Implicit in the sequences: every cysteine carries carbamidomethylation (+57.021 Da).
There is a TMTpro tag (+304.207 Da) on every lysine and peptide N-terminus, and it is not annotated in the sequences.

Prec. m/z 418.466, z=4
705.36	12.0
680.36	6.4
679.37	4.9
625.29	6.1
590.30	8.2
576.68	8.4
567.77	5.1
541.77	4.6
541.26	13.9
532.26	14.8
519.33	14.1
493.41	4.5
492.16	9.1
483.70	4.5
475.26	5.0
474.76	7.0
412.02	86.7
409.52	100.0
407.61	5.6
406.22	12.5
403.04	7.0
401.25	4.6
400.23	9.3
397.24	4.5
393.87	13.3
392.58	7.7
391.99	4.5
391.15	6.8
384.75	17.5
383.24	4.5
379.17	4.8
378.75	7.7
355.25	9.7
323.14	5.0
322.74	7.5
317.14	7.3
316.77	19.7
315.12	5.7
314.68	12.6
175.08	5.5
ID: DVADHVTHTSER (99%)
Chemical formula: C63[13C]7H112N20[15N]2O25; Explained intensity: 43%; Bond coverage: 7 of 11
Ions assigned:
705.36	12.0 <b4>
680.36	6.4 <?>
679.37	4.9 <?>
625.29	6.1 <?>
590.30	8.2 <b3 or b8++>
576.68	8.4 <y10++>
567.77	5.1 <?>
541.77	4.6 <?>
541.26	13.9 <y9++>
532.26	14.8 <y9-H2O++>
519.33	14.1 <b2>
493.41	4.5 <?>
492.16	9.1 <y4>
483.70	4.5 <y8++>
475.26	5.0 <?>
474.76	7.0 <?>
412.02	86.7 <y11-H2O+++>
409.52	100.0 <?>
407.61	5.6 <?>
406.22	12.5 <y7-H2O++>
403.04	7.0 <?>
401.25	4.6 <?>
400.23	9.3 <?>
397.24	4.5 <?>
393.87	13.3 <b8+++>
392.58	7.7 <?>
391.99	4.5 <?>
391.15	6.8 <y3>
384.75	17.5 <?>
383.24	4.5 <?>
379.17	4.8 <?>
378.75	7.7 <?>
355.25	9.7 <?>
323.14	5.0 <?>
322.74	7.5 <?>
317.14	7.3 <?>
316.77	19.7 <?>
315.12	5.7 <y5++>
314.68	12.6 <?>
175.08	5.5 <y1>

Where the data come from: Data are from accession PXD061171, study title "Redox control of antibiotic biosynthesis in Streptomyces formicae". Biological source: Streptomyces formicae. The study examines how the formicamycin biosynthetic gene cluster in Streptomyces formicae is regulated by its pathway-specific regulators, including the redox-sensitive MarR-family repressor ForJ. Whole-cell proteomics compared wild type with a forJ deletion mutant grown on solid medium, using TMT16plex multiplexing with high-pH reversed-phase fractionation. Recorded for this sample: material: whole-cell biomass; medium: SFM agar; time: 5 days growth. Digestion protease: trypsin. Instrument = Orbitrap Eclipse; fragmentation = CID. Expect fragment mass errors of up to 0.5 m/z.